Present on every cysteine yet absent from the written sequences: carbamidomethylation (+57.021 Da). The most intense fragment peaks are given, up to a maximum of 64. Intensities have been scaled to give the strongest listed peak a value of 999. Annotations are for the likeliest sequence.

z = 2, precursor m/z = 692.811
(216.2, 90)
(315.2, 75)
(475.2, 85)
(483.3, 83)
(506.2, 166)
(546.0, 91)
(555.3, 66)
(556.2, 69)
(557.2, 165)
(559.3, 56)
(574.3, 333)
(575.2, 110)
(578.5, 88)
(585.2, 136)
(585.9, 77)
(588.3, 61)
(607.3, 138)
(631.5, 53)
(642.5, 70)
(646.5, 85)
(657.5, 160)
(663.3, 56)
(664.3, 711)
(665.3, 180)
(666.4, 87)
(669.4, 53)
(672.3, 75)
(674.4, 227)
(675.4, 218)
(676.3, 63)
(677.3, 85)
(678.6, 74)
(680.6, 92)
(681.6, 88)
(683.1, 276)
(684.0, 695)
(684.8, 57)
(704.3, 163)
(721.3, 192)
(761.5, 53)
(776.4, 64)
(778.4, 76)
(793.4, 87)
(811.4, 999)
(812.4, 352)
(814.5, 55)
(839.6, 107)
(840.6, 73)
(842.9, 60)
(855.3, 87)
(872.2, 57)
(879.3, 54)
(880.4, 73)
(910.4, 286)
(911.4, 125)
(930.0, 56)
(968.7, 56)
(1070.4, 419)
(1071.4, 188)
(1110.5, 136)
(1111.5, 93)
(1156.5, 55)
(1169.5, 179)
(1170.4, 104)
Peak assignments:
y4+: 506.2
y5+: 607.3
y6+: 664.3
y7+: 811.4
y8+: 910.4
y9+: 1070.4
y10+: 1169.5
y10++: 585.2
y11++: 642.5
b2+: 216.2
b3+: 315.2
b4+: 475.2
b5+: 574.3
b6+: 721.3
b7+: 778.4
b8+: 879.3
y7-H2O+: 793.4
b5-H2O+: 556.2
b5-NH3+: 557.2
b6-NH3+: 704.3
b7-NH3+: 761.5
p-H2O++: 684.0
b5+ isotope: 575.2
y6+ isotope: 665.3
y7+ isotope: 812.4
y8+ isotope: 911.4
y9+ isotope: 1071.4
y10+ isotope: 1170.4
Sequence: TNVCVFGTDESR [99%]
Mods: only the fixed ones
Elemental formula: C56H89N17O22S
Calculated monoisotopic mass: 1383.6089 Da
From protein: W2 domain-containing protein (A0A8W8N441)
Taxon: Magallana gigas
Measured neutral mass: 1383.607 Da
Order taken from the database: D9-R12

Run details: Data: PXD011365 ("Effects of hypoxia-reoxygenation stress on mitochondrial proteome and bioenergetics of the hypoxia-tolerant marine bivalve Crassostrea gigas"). Source species: Magallana gigas. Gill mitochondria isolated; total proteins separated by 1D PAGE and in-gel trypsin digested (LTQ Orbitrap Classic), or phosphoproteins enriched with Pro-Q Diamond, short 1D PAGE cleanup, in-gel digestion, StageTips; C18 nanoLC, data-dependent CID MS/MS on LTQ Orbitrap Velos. Recorded for this sample: material: gill mitochondria; extract: phosphoprotein-enriched mitochondrial proteins. Protein digestion was performed with trypsin. Fragment tolerance: 0.5 m/z.